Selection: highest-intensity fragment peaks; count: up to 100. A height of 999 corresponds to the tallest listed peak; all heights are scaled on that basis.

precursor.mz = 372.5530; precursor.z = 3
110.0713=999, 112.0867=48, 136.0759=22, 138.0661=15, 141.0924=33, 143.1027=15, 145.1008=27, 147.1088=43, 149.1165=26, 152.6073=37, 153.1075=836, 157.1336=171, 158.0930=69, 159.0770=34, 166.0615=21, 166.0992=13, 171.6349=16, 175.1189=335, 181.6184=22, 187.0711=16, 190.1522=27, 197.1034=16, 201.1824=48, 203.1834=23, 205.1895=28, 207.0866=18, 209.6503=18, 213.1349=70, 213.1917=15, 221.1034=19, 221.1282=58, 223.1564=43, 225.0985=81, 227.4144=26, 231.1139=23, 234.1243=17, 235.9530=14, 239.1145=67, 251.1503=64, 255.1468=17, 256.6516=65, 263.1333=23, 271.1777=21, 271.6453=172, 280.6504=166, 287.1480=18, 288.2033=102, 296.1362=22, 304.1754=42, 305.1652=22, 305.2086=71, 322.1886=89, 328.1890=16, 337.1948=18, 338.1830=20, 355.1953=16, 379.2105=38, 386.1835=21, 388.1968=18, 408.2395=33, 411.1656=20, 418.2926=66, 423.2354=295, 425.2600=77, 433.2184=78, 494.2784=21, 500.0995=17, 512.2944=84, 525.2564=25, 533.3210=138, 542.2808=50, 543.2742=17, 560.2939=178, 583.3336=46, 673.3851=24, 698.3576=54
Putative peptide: [iTRAQ8plex]-LDASHLR - 99%
Modified residues: an iTRAQ 8-plex tag on the N-terminus
Elemental formula: C41[13C]7H82N15[15N]O14
Precursor error: -2.7 ppm
Intensity explained: 41%
Backbone bonds with an ion: 6 of 6
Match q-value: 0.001
Measured neutral mass: 1114.637 Da
Residues the ladder does not order: none
Peak assignments:
m/z 110.0713: immonium H
m/z 112.0867: immonium R-NH3
m/z 158.0930: y1-NH3
m/z 175.1189: y1
m/z 213.1349: y3^2
m/z 256.6516: y4^2
m/z 271.1777: y2-NH3
m/z 288.2033: y2
m/z 296.1362: internal ASH
m/z 338.1830: internal SHL
m/z 408.2395: y3-NH3
m/z 411.1656: internal DASH
m/z 418.2926: b1
m/z 425.2600: y3
m/z 494.2784: y4-H2O
m/z 512.2944: y4
m/z 533.3210: b2
m/z 583.3336: y5
m/z 673.3851: b4-H2O
m/z 698.3576: y6

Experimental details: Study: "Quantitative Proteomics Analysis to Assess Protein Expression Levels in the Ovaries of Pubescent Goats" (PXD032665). The sample was prepared from Capra hircus. Experimental condition: strain: Anhui white goat; material: ovary; itraq mix: prepubertal and pubertal ovaries. Enzyme: trypsin. Instrument for these spectra: Q Exactive HF.